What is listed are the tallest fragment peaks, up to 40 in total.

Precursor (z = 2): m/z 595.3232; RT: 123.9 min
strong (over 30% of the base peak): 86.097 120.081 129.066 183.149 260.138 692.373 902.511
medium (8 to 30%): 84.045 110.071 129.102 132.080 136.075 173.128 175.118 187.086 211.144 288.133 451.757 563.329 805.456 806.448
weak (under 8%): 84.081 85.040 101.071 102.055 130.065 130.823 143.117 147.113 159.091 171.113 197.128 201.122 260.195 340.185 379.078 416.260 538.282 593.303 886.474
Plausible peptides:
  TWPLEFLQR (confidence 99%)
Modifications: none | Molecular formula: C57H84N14O14 | Calculated monoisotopic mass: 1188.6291 Da | Mass error: +2.3 ppm | Backbone bonds with an ion: 6 of 8 | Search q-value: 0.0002 | Order not fixed by the main ion series: T1-W2, L7-Q8
Peak labels: 84.05 imm(E-H2O) | 86.10 imm(L/I) | 101.07 imm(Q) | 102.06 imm(E) | 120.08 imm(F) | 159.09 imm(W) | 175.12 y1 | 183.15 internal PL-CO | 211.14 internal PL | 260.14 a2 | 288.13 b2 | 340.19 internal PLE | 416.26 y3 | 451.76 y7++ | 563.33 y4 | 692.37 y5 | 805.46 y6 | 902.51 y7

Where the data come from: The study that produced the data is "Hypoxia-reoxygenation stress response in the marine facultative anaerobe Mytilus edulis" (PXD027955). Sample from Mytilus edulis. Recorded for this sample: material: digestive gland mitochondria; extract: phosphoprotein enrichment; treatment: hypoxia-reoxygenation (10 min anoxia, 15 min reoxygenation). Digestion protease: trypsin. Spectrometer: Q Exactive.